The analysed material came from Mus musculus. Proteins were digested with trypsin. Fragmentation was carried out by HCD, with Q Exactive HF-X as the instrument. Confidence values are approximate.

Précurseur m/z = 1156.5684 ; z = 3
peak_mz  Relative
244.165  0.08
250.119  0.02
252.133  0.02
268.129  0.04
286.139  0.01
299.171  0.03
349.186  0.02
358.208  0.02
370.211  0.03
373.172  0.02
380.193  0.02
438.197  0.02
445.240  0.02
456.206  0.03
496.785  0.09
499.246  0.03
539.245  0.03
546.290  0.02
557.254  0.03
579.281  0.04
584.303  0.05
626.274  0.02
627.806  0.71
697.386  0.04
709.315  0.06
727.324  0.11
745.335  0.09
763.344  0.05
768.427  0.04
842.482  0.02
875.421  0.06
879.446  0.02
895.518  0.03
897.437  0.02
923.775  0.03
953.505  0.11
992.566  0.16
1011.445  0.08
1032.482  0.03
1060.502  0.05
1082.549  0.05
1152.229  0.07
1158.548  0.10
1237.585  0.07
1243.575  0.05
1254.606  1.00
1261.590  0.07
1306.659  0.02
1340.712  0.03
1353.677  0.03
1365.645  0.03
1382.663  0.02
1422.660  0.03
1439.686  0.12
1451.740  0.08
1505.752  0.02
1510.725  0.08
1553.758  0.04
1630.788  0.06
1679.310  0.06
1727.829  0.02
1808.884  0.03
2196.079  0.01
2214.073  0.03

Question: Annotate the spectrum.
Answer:
244.165  y2 +PK
358.208  y3 +N
445.240  y4 +S
546.290  y5 +T
875.421  y8 +SNQ
1060.502  y10 +GQ
579.281  y11++ +P
1254.606  y12 +P
627.806  y12++
1382.663  y13 +Q
1439.686  y14 +G
1510.725  y15 +A
1808.884  y18 +GQL
286.139  b3 +STP
373.172  b4 +S
763.344  b8
1032.482  b11 +PTA
1261.590  b13 +TQ
2214.073  b23
1237.585  y12-NH3
1365.645  y13-NH3
1422.660  y14-NH3
268.129  b3-H2O
456.206  b5-H2O
745.335  b8-H2O
1243.575  b13-H2O
2196.079  b23-H2O
252.133  int. PPG
299.171  int. LGQ
370.211  int. GQLA
380.193  int. GQPP
584.303  int. PTSLGQ

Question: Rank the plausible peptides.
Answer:
1. STPSTSTTPTATQPTSLGQLAGQPPGQSNQTSNPK | high

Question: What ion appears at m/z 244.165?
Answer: The peak at m/z 244.165 is y2: the last 2 residues (PK), charge 1+.